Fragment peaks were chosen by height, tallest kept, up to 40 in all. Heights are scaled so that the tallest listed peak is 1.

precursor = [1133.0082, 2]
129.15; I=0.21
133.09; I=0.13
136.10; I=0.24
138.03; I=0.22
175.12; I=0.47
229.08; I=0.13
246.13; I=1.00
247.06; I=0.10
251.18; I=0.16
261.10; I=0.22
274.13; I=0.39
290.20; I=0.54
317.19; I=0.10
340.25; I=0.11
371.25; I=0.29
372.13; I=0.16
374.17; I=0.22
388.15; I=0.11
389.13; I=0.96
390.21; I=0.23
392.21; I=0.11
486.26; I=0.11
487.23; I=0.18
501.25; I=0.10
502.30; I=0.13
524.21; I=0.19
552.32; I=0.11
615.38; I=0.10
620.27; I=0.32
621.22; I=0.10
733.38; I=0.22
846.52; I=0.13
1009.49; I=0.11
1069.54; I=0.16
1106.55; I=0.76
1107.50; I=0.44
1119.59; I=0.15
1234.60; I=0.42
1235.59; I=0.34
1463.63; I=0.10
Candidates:
1) C(+57.02)IDYYSGGDKPYLISGADDR, probability 0.99
Modifications: carbamidomethylation on C1; Theoretical neutral mass: 2264.0056 Da; Mass error: -1.6 ppm; Intensity explained: 74%; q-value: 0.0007
Annotated peaks: 246.13 a2; 389.13 b3; 1106.55 y10; 290.20 y2; 175.12 y1; 1107.50 y10+i; 1234.60 y11; 274.13 b2; 1235.59 y11+i; 620.27 y6; 371.25 b3-H2O; 136.10 immonium Y; 390.21 b3+i; 733.38 y7; 524.21 a4; 133.09 a1; 846.52 y8; 388.15 y3-NH3; 552.32 b4; 1009.49 y9; 1463.63 y14; 621.22 y6+i

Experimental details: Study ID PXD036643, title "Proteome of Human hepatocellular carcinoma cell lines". Organism of origin: Homo sapiens. Proteomic profiling of nine commonly used hepatocellular carcinoma cell lines, with each cell line's digest fractionated by high-pH reversed-phase chromatography into six fractions and analysed by data-dependent LC-MS/MS. The aim is a proteome overview of the cell lines and a spectral library for DIA quantification. The runs here are the six fractions of one replicate of the HCCLM3 cell line. The sample: run type: fraction series; strain: HCCLM3; material: cultured cells; health: hepatocellular carcinoma; medium: DMEM with 10% fetal bovine serum; extract: whole-cell lysate tryptic peptides, high-pH reversed-phase fractionated; fraction: 3. The digestion used trypsin. Mass spectrometer Q Exactive HF, fragmentation HCD. Low-resolution MS/MS; allow 0.5 m/z on fragment masses.